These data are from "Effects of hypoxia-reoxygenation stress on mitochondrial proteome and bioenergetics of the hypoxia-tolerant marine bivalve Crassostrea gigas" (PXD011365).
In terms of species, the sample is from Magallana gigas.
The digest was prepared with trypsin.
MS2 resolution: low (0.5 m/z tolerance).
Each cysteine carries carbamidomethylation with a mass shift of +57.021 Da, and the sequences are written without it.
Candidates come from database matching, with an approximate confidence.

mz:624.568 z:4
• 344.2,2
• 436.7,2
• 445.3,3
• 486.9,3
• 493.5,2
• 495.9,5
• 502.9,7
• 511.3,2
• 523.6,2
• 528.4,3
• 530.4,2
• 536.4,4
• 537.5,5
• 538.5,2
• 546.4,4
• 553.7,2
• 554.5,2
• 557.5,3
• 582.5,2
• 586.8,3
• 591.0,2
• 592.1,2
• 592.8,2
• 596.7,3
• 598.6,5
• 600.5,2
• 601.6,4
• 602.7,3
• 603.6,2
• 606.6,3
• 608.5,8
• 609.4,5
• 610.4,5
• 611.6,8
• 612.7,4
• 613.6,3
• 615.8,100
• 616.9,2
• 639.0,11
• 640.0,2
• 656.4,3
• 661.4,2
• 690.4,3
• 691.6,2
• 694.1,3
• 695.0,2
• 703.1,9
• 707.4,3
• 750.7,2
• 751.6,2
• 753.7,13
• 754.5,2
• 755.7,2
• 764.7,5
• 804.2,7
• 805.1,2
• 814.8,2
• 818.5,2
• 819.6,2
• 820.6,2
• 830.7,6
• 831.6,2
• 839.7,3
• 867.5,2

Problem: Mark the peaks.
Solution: 661.4 (y5), 639.0 (y10++), 703.1 (y11++ +Q), 753.7 (y12++ +T), 690.4 (b5)

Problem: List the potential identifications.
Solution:
1. LRQYEQATTQYKPNIDELER (very strong)

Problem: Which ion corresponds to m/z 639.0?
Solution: m/z 639.0 is assigned as y10++, that is, the last 10 residues (YKPNIDELER), charge 2+.